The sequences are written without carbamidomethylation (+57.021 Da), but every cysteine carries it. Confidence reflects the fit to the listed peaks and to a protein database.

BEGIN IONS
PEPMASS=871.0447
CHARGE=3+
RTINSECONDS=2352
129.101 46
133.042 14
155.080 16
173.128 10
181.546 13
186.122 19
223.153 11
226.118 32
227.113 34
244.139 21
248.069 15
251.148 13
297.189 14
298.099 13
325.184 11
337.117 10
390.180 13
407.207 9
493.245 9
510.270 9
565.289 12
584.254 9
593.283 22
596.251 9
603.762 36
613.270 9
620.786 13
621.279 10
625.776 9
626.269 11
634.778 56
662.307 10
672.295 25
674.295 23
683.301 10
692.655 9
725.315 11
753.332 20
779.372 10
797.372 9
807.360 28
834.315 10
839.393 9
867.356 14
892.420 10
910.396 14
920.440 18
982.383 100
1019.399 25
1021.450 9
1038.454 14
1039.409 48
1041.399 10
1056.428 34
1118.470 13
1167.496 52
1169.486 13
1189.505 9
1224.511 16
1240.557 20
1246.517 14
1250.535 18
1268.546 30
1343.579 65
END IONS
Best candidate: SRYWCNDGKTPGAVNACHLSCSA - very strong
Modified residues: only the fixed ones | Calculated mass: 2610.1162 Da | Error: -1.5 ppm | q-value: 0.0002 | Source protein: Lysozyme C (LYZ, P61626) | Neutral mass: 2610.112 Da | Order not fixed by the main ion series: S1-R2, C5-N6, N15-A16, H18-S20, C21-A23
Ions assigned:
y3 +CSA 337.12
y6 +HLS 674.30
y7 +C 834.32
y9 +NA 1019.40
y10 +V 1118.47
y11 +A 1189.51
y12 +G 1246.52
y13 +P 1343.58
y13(2+) 672.30
b2 +SR 244.14
b3 +Y 407.21
b4 +W 593.28
b6 +CN 867.36
b7 +D 982.38
b8 +G 1039.41
b9 +K 1167.50
b9(2+) 584.25
b10 +T 1268.55
b10(2+) 634.78
b11(2+) +P 683.30
b2-NH3 227.11
b3-NH3 390.18
b10-H2O 1250.54
b10-H2O(2+) 625.78
b10-NH3(2+) 626.27
a4 565.29
a10 1240.56
internal PG 155.08
internal GK 186.12
internal HL-CO 223.15
internal PGA 226.12
internal SC 248.07
internal HL 251.15
internal CH 298.10
internal PGAV 325.18
internal PGAVNA 510.27
immonium C(cam) 133.04

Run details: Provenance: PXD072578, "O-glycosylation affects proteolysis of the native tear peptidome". The biological source of the sample is Homo sapiens. Sample details: material: tear fluid; extract: endogenous peptides (10 kDa filtrate). Keep in mind that nobody digested this sample with a protease before measuring it. Acquisition details: instrument Orbitrap Eclipse, fragmentation HCD.